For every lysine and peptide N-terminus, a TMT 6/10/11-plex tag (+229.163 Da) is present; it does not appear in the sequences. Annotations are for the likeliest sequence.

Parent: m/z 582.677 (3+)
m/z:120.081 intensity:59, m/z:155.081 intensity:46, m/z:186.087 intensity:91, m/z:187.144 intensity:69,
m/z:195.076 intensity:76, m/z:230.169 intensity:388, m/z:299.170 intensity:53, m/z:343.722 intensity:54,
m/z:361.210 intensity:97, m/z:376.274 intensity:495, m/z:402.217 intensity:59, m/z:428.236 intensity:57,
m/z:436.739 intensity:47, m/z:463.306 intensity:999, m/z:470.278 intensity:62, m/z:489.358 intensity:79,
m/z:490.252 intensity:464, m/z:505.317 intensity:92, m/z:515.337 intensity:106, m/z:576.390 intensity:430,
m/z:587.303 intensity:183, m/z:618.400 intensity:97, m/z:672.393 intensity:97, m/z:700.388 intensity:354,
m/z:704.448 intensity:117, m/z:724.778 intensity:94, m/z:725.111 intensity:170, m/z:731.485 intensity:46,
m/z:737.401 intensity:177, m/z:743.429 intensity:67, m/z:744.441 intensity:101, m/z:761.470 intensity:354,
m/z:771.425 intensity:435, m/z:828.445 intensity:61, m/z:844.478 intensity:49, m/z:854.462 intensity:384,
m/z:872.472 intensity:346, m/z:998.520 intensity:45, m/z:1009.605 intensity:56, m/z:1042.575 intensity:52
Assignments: y2 463.306; y1 376.274; b2 490.252; b5 771.425; y3 576.390; tag ion 230.169; b6-H2O 854.462; y5 761.470; b4 700.388; b6 872.472; b3 587.303; y4 704.448; y5-NH3 744.441; a4 672.393; b1 361.210; GQ internal 186.087; a5 743.429; y4-H2O²⁺ 343.722; IGQ internal 299.170; b8 1042.575; a6 844.478
Shortlist:
* MEPLATIGQLSK: 99%
Modifications: only the fixed ones
Calculated mass: 1745.0163 Da
Matched intensity: 79%
Bond coverage: 11 of 11
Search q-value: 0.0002
Protein match: E3 ubiquitin-protein ligase Ufd4 (Ufd4, Q9VL06)
Residues: 1080-1091
Protein's organism: Drosophila melanogaster
Precursor neutral mass: 1745.009 Da
Residues the ladder does not order: none

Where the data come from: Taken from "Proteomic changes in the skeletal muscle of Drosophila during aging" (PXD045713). organism=Drosophila melanogaster. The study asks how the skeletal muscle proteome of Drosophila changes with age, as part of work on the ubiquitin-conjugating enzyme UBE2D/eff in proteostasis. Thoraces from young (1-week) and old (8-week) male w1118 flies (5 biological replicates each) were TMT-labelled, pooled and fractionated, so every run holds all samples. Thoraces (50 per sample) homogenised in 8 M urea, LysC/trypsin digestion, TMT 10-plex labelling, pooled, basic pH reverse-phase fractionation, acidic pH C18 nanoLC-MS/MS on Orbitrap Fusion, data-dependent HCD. Proteolytic enzyme: trypsin. Instrument: Orbitrap Fusion; fragmentation: HCD.